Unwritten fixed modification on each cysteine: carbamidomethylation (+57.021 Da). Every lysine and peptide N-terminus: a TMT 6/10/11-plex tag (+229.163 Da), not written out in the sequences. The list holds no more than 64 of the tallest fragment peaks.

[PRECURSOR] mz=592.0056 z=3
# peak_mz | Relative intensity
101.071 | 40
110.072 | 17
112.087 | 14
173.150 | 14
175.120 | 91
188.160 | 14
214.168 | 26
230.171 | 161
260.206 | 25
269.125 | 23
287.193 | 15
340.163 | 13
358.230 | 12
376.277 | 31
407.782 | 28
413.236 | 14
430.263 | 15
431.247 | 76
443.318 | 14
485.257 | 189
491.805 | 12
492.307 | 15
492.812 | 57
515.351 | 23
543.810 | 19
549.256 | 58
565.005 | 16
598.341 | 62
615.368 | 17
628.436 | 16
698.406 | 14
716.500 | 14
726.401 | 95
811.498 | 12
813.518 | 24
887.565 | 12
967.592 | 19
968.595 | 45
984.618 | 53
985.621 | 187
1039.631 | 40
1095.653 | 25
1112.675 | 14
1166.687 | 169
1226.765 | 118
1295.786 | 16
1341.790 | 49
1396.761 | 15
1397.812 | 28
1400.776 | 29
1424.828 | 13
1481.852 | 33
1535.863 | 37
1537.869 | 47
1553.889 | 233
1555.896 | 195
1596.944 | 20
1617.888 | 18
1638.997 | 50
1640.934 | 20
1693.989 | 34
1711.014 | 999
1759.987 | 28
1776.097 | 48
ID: GM(ox)DLQPGNALKR
Match probability: 90%
PTMs: oxidation on M2
Precursor mass error: -1.3 ppm
Explained intensity: 25%
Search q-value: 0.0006
Precursor neutral mass: 1772.995 Da
Stretches of unproven order: M2-D3, G7-N8, A9-K11
Peak identities: b3-CH4SO = 485.257 | tag ion = 230.171 | b5-CH4SO = 726.401 | y1 = 175.120 | b4-CH4SO = 598.341 | b3 = 549.256 | y7 2+ = 492.812 | y7 = 984.618 | imm. Q = 101.071 | y8-NH3 = 1095.653 | y5-NH3 = 813.518 | y2-NH3 = 515.351 | y7-NH3 = 967.592 | y3-NH3 = 628.436 | b1 = 287.193 | imm. R-NH3 = 112.087 | y8 = 1112.675 | y4 = 716.500 | y6 = 887.565

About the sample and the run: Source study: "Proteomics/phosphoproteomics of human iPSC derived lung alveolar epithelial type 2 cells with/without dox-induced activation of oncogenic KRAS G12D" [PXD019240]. Taxonomy: Homo sapiens. Sample conditions: strain: iPSC line with NKX2-1 GFP and SFTPC tdTomato reporters; material: iPSC-derived alveolar epithelial type 2 cells; genotype: doxycycline-inducible KRAS G12D in AAVS1; extract: whole proteome; tmt mix: doxycycline vs vehicle. The proteins had been digested by trypsin. Measurements were performed with Q Exactive HF-X as the instrument. Fragments with a clear isotope pattern were recalculated as singly charged ions.